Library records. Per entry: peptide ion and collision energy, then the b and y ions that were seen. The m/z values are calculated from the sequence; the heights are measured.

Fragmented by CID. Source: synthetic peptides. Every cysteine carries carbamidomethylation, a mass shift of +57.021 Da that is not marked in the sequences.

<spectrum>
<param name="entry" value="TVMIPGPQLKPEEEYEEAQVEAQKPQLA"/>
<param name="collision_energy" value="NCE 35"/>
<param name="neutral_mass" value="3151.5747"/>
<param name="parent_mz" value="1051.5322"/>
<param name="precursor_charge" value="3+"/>
<peaks>
<p mz="331.198" intensity="34" label="y3"/>
<p mz="332.164" intensity="724" label="b3"/>
<p mz="342.706" intensity="40" label="y6(2+)"/>
<p mz="428.250" intensity="5884" label="y4"/>
<p mz="445.248" intensity="1294" label="b4"/>
<p mz="542.301" intensity="175" label="b5"/>
<p mz="556.309" intensity="9644" label="y10(2+)"/>
<p mz="556.345" intensity="9644" label="y5"/>
<p mz="591.828" intensity="58" label="y11(2+)"/>
<p mz="599.322" intensity="177" label="b6"/>
<p mz="646.358" intensity="64" label="b12(2+)"/>
<p mz="656.349" intensity="46" label="y12(2+)"/>
<p mz="684.404" intensity="2590" label="y6"/>
<p mz="696.375" intensity="44" label="b7"/>
<p mz="710.879" intensity="156" label="b13(2+)"/>
<p mz="755.441" intensity="6562" label="y7"/>
<p mz="775.400" intensity="201" label="b14(2+)"/>
<p mz="802.402" intensity="111" label="y14(2+)"/>
<p mz="824.433" intensity="445" label="b8"/>
<p mz="856.932" intensity="529" label="b15(2+)"/>
<p mz="884.484" intensity="10000" label="y8"/>
<p mz="921.453" intensity="1223" label="b16(2+)"/>
<p mz="937.518" intensity="677" label="b9"/>
<p mz="983.552" intensity="4253" label="y9"/>
<p mz="985.974" intensity="1836" label="b17(2+)"/>
<p mz="995.966" intensity="730" label="y17(2+)"/>
<p mz="1065.613" intensity="633" label="b10"/>
<p mz="1085.522" intensity="4517" label="b19(2+)"/>
<p mz="1111.611" intensity="1595" label="y10"/>
<p mz="1162.665" intensity="126" label="b11"/>
<p mz="1165.082" intensity="297" label="y20(2+)"/>
<p mz="1182.648" intensity="1121" label="y11"/>
<p mz="1291.708" intensity="1287" label="b12"/>
<p mz="1306.148" intensity="363" label="y23(2+)"/>
<p mz="1311.690" intensity="633" label="y12"/>
<p mz="1411.699" intensity="1063" label="b25(2+)"/>
<p mz="1420.750" intensity="253" label="b13"/>
<p mz="1440.733" intensity="262" label="y13"/>
<p mz="1476.737" intensity="1760" label="y26(2+)"/>
<p mz="1526.271" intensity="55" label="y27(2+)"/>
<p mz="1532.271" intensity="117" label="b27(2+)"/>
<p mz="1549.793" intensity="417" label="b14"/>
<p mz="1712.856" intensity="470" label="b15"/>
<p mz="1732.839" intensity="132" label="y15"/>
<p mz="1841.899" intensity="540" label="b16"/>
<p mz="1970.942" intensity="267" label="b17"/>
</peaks>
</spectrum>

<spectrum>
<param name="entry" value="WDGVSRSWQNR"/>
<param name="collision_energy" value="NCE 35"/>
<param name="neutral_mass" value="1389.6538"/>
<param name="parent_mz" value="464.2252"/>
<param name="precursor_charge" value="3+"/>
<peaks>
<p mz="145.085" intensity="9" label="y2(2+)"/>
<p mz="175.119" intensity="249" label="y1"/>
<p mz="209.114" intensity="94" label="y3(2+)"/>
<p mz="289.162" intensity="555" label="y2"/>
<p mz="302.114" intensity="1389" label="b2"/>
<p mz="302.154" intensity="1389" label="y4(2+)"/>
<p mz="345.670" intensity="147" label="y5(2+)"/>
<p mz="351.172" intensity="185" label="b6(2+)"/>
<p mz="359.135" intensity="199" label="b3"/>
<p mz="417.220" intensity="2372" label="y3"/>
<p mz="423.720" intensity="988" label="y6(2+)"/>
<p mz="467.236" intensity="1921" label="y7(2+)"/>
<p mz="487.728" intensity="255" label="b8(2+)"/>
<p mz="516.770" intensity="1351" label="y8(2+)"/>
<p mz="545.235" intensity="10000" label="b5"/>
<p mz="545.281" intensity="10000" label="y9(2+)"/>
<p mz="551.757" intensity="199" label="b9(2+)"/>
<p mz="602.794" intensity="2979" label="y10(2+)"/>
<p mz="603.300" intensity="3281" label="y4"/>
<p mz="608.778" intensity="237" label="b10(2+)"/>
<p mz="690.332" intensity="499" label="y5"/>
<p mz="701.337" intensity="460" label="b6"/>
<p mz="788.369" intensity="21" label="b7"/>
</peaks>
</spectrum>

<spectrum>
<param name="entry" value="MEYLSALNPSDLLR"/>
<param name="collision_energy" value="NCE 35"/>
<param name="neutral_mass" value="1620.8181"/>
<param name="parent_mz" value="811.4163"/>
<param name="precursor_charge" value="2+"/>
<peaks>
<p mz="261.090" intensity="600" label="b2"/>
<p mz="288.203" intensity="310" label="y2"/>
<p mz="401.287" intensity="1473" label="y3"/>
<p mz="424.154" intensity="2156" label="b3"/>
<p mz="464.267" intensity="73" label="y8(2+)"/>
<p mz="516.314" intensity="654" label="y4"/>
<p mz="537.238" intensity="1003" label="b4"/>
<p mz="543.301" intensity="154" label="y10(2+)"/>
<p mz="603.346" intensity="581" label="y5"/>
<p mz="624.270" intensity="776" label="b5"/>
<p mz="695.307" intensity="1990" label="b6"/>
<p mz="700.399" intensity="10000" label="y6"/>
<p mz="814.442" intensity="46" label="y7"/>
<p mz="922.434" intensity="2119" label="b8"/>
<p mz="927.526" intensity="3845" label="y8"/>
<p mz="998.563" intensity="2285" label="y9"/>
<p mz="1019.487" intensity="120" label="b9"/>
<p mz="1085.595" intensity="3394" label="y10"/>
<p mz="1106.519" intensity="198" label="b10"/>
<p mz="1198.679" intensity="676" label="y11"/>
<p mz="1221.546" intensity="152" label="b11"/>
<p mz="1334.630" intensity="137" label="b12"/>
<p mz="1361.742" intensity="138" label="y12"/>
<p mz="1447.714" intensity="80" label="b13"/>
<p mz="1490.785" intensity="3" label="y13"/>
</peaks>
</spectrum>

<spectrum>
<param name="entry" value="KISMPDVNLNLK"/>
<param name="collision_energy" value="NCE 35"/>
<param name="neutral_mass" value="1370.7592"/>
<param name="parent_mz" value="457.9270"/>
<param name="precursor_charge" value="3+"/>
<peaks>
<p mz="147.113" intensity="374" label="y1"/>
<p mz="242.186" intensity="577" label="b2"/>
<p mz="244.166" intensity="391" label="y4(2+)"/>
<p mz="260.197" intensity="583" label="y2"/>
<p mz="279.159" intensity="163" label="b5(2+)"/>
<p mz="301.187" intensity="1606" label="y5(2+)"/>
<p mz="329.218" intensity="526" label="b3"/>
<p mz="336.673" intensity="1372" label="b6(2+)"/>
<p mz="350.721" intensity="3367" label="y6(2+)"/>
<p mz="374.240" intensity="2234" label="y3"/>
<p mz="386.207" intensity="7026" label="b7(2+)"/>
<p mz="408.235" intensity="518" label="y7(2+)"/>
<p mz="443.229" intensity="2374" label="b8(2+)"/>
<p mz="456.761" intensity="5" label="y8(2+)"/>
<p mz="460.259" intensity="351" label="b4"/>
<p mz="487.324" intensity="4548" label="y4"/>
<p mz="499.771" intensity="909" label="b9(2+)"/>
<p mz="522.281" intensity="549" label="y9(2+)"/>
<p mz="556.792" intensity="333" label="b10(2+)"/>
<p mz="557.312" intensity="393" label="b5"/>
<p mz="565.797" intensity="225" label="y10(2+)"/>
<p mz="601.367" intensity="10000" label="y5"/>
<p mz="613.334" intensity="1019" label="b11(2+)"/>
<p mz="622.339" intensity="311" label="y11(2+)"/>
<p mz="672.339" intensity="5693" label="b6"/>
<p mz="700.435" intensity="1879" label="y6"/>
<p mz="771.407" intensity="1048" label="b7"/>
<p mz="815.462" intensity="513" label="y7"/>
<p mz="885.450" intensity="179" label="b8"/>
<p mz="912.515" intensity="134" label="y8"/>
<p mz="1043.555" intensity="11" label="y9"/>
<p mz="1112.577" intensity="8" label="b10"/>
</peaks>
</spectrum>

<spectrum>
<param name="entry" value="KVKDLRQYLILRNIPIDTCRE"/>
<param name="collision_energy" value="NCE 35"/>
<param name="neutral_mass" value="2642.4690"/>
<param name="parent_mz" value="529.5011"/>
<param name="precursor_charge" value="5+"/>
<peaks>
<p mz="148.060" intensity="3" label="y1"/>
<p mz="195.464" intensity="9" label="b5(3+)"/>
<p mz="228.171" intensity="51" label="b2"/>
<p mz="232.600" intensity="99" label="y3(2+)"/>
<p mz="247.497" intensity="10" label="b6(3+)"/>
<p mz="283.124" intensity="1831" label="y4(2+)"/>
<p mz="290.184" intensity="3" label="b7(3+)"/>
<p mz="292.692" intensity="26" label="b5(2+)"/>
<p mz="304.162" intensity="348" label="y2"/>
<p mz="340.637" intensity="2251" label="y5(2+)"/>
<p mz="344.538" intensity="48" label="b8(3+)"/>
<p mz="356.266" intensity="131" label="b3"/>
<p mz="370.742" intensity="101" label="b6(2+)"/>
<p mz="382.233" intensity="500" label="b9(3+)"/>
<p mz="419.927" intensity="2727" label="b10(3+)"/>
<p mz="425.215" intensity="37" label="y10(3+)"/>
<p mz="434.772" intensity="15" label="b7(2+)"/>
<p mz="445.705" intensity="449" label="y7(2+)"/>
<p mz="457.622" intensity="145" label="b11(3+)"/>
<p mz="462.910" intensity="76" label="y11(3+)"/>
<p mz="464.192" intensity="9902" label="y3"/>
<p mz="471.293" intensity="6167" label="b4"/>
<p mz="500.605" intensity="262" label="y12(3+)"/>
<p mz="509.656" intensity="395" label="b12(3+)"/>
<p mz="516.303" intensity="774" label="b8(2+)"/>
<p mz="538.299" intensity="19" label="y13(3+)"/>
<p mz="565.240" intensity="3523" label="y4"/>
<p mz="572.846" intensity="632" label="b9(2+)"/>
<p mz="592.654" intensity="54" label="y14(3+)"/>
<p mz="629.388" intensity="573" label="b10(2+)"/>
<p mz="635.340" intensity="117" label="y15(3+)"/>
<p mz="637.320" intensity="65" label="y10(2+)"/>
<p mz="680.267" intensity="7690" label="y5"/>
<p mz="685.930" intensity="322" label="b11(2+)"/>
<p mz="687.374" intensity="143" label="y16(3+)"/>
<p mz="693.862" intensity="10000" label="y11(2+)"/>
<p mz="727.435" intensity="321" label="b18(3+)"/>
<p mz="740.478" intensity="26" label="b6"/>
<p mz="750.404" intensity="187" label="y12(2+)"/>
<p mz="763.980" intensity="62" label="b12(2+)"/>
<p mz="780.779" intensity="22" label="b19(3+)"/>
<p mz="793.351" intensity="335" label="y6"/>
<p mz="806.946" intensity="19" label="y13(2+)"/>
<p mz="821.002" intensity="89" label="b13(2+)"/>
<p mz="832.813" intensity="3" label="b20(3+)"/>
<p mz="839.132" intensity="5" label="y20(3+)"/>
<p mz="877.544" intensity="533" label="b14(2+)"/>
<p mz="888.477" intensity="7" label="y14(2+)"/>
<p mz="890.404" intensity="33" label="y7"/>
<p mz="926.070" intensity="8" label="b15(2+)"/>
<p mz="982.612" intensity="4" label="b16(2+)"/>
<p mz="1003.488" intensity="1" label="y8"/>
<p mz="1030.557" intensity="3" label="y16(2+)"/>
<p mz="1031.600" intensity="1" label="b8"/>
<p mz="1040.125" intensity="6" label="b17(2+)"/>
<p mz="1090.649" intensity="4" label="b18(2+)"/>
<p mz="1144.613" intensity="2" label="y18(2+)"/>
<p mz="1144.684" intensity="2" label="b9"/>
</peaks>
</spectrum>

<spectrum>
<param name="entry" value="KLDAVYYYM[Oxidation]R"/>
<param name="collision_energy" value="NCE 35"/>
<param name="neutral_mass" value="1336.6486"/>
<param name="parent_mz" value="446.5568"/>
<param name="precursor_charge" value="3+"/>
<peaks>
<p mz="161.581" intensity="31" label="y2(2+)"/>
<p mz="175.119" intensity="189" label="y1"/>
<p mz="179.110" intensity="5" label="b3(2+)"/>
<p mz="242.186" intensity="53" label="b2"/>
<p mz="243.112" intensity="1278" label="y3(2+)"/>
<p mz="264.163" intensity="478" label="b5(2+)"/>
<p mz="322.154" intensity="1583" label="y2"/>
<p mz="324.644" intensity="7119" label="y4(2+)"/>
<p mz="345.695" intensity="2581" label="b6(2+)"/>
<p mz="357.213" intensity="68" label="b3"/>
<p mz="406.176" intensity="10000" label="y5(2+)"/>
<p mz="427.226" intensity="5386" label="b7(2+)"/>
<p mz="428.250" intensity="1957" label="b4"/>
<p mz="455.710" intensity="90" label="y6(2+)"/>
<p mz="485.218" intensity="8740" label="y3"/>
<p mz="491.229" intensity="57" label="y7(2+)"/>
<p mz="508.758" intensity="1149" label="b8(2+)"/>
<p mz="527.319" intensity="9775" label="b5"/>
<p mz="548.742" intensity="72" label="y8(2+)"/>
<p mz="582.276" intensity="595" label="b9(2+)"/>
<p mz="605.284" intensity="128" label="y9(2+)"/>
<p mz="648.281" intensity="6519" label="y4"/>
<p mz="690.382" intensity="7227" label="b6"/>
<p mz="811.344" intensity="1830" label="y5"/>
<p mz="853.445" intensity="1050" label="b7"/>
</peaks>
</spectrum>